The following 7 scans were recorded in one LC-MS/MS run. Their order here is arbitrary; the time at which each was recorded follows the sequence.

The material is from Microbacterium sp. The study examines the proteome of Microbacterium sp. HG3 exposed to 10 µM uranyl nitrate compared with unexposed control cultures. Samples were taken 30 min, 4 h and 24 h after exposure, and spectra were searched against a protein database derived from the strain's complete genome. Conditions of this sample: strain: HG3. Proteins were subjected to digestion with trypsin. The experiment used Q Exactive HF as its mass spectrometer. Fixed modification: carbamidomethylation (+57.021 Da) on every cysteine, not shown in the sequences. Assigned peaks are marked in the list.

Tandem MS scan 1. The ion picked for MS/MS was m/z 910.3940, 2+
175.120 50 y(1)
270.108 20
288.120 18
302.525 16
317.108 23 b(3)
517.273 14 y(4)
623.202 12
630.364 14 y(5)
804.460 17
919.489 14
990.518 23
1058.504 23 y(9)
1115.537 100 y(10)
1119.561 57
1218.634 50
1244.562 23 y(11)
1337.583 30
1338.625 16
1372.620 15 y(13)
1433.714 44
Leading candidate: SDNMGAEGPTDDIDINR
Confidence: 0.99
Looks chimeric with: ASEVGSAVEADGTTASIVR/2 at m/z 910.46, with b(3) 288.120, y(8) 804.460, y(9) 919.489, y(10) 990.518, y(11) 1119.561, y(12) 1218.634, y(15) 1433.714
Recorded at 45.9 min

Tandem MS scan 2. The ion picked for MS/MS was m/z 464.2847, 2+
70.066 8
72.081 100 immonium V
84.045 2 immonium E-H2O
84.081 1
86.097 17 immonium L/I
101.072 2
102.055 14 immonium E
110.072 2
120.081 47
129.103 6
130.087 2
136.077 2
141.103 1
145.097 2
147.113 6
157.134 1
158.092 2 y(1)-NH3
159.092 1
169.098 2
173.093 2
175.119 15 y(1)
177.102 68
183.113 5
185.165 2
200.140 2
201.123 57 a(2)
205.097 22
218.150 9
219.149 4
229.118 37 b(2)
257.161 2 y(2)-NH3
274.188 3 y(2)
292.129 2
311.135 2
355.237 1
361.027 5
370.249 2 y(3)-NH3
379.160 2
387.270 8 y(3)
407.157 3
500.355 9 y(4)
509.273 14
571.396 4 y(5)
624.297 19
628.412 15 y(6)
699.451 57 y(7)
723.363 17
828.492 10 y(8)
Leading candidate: VEAGALLVR
Confidence: 0.99
Recorded at 40.6 min

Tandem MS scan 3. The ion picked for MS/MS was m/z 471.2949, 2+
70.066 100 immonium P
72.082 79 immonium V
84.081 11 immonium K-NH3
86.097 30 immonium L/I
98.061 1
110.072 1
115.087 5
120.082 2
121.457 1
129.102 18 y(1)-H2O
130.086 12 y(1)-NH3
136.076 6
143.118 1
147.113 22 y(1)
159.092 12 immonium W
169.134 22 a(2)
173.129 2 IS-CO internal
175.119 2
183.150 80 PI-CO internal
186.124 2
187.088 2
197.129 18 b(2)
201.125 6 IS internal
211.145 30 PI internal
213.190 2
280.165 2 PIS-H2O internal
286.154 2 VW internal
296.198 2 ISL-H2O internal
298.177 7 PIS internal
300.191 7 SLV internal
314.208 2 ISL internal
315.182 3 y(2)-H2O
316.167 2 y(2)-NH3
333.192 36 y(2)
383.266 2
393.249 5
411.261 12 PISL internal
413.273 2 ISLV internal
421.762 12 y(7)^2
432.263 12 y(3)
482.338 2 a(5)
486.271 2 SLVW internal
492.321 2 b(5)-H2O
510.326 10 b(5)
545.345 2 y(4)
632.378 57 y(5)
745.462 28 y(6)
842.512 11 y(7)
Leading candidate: VPISLVWK
Confidence: 0.99
Recorded at 68.7 min

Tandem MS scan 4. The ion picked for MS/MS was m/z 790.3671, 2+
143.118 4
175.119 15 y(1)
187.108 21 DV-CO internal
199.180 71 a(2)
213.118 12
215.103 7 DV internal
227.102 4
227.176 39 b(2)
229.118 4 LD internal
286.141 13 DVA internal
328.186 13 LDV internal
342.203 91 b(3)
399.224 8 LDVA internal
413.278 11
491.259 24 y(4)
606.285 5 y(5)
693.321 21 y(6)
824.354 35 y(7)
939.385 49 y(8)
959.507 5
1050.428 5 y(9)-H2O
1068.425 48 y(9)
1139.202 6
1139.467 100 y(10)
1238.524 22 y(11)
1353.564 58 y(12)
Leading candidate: ILDVAEDMSDTQSR
Confidence: 0.98
Recorded at 52.9 min

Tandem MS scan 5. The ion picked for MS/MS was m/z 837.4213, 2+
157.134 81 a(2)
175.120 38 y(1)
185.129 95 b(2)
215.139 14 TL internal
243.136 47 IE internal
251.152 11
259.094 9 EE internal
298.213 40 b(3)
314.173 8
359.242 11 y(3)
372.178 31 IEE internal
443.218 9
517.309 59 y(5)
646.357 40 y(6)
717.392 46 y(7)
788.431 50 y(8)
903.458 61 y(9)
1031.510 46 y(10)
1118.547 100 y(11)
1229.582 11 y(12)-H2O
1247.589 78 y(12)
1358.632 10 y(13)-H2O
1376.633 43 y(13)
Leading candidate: AIIEESQDAAEGTLAR
Confidence: 0.99
Recorded at 47.7 min

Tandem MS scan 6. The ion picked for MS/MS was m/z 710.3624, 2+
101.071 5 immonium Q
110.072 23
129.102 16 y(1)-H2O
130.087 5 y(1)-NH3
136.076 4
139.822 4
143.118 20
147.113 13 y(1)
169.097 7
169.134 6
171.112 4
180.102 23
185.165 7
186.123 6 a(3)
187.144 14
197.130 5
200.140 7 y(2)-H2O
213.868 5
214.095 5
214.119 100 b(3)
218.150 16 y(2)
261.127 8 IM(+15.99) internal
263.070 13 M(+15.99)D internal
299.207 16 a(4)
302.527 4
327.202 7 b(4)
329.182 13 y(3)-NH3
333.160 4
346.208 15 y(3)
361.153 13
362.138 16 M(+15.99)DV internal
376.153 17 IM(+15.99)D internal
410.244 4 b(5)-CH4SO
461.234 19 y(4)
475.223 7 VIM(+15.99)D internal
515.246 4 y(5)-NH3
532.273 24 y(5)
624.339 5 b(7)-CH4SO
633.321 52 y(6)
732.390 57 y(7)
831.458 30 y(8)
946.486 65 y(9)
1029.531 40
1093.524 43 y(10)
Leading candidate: GGVIM(+15.99)DVVTADQAK
Confidence: 0.99
Recorded at 46.6 min

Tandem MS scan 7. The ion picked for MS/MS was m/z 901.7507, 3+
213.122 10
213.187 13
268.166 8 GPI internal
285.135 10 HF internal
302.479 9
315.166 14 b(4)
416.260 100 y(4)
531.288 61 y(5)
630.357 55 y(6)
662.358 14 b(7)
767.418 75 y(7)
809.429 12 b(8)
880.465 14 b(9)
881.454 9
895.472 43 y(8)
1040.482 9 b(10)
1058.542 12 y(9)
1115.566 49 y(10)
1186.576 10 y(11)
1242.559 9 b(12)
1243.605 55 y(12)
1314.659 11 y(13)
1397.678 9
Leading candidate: SAVGPIHFACSDM(+15.99)AGAGYQHVDGAIR
Confidence: 0.99
Recorded at 48.3 min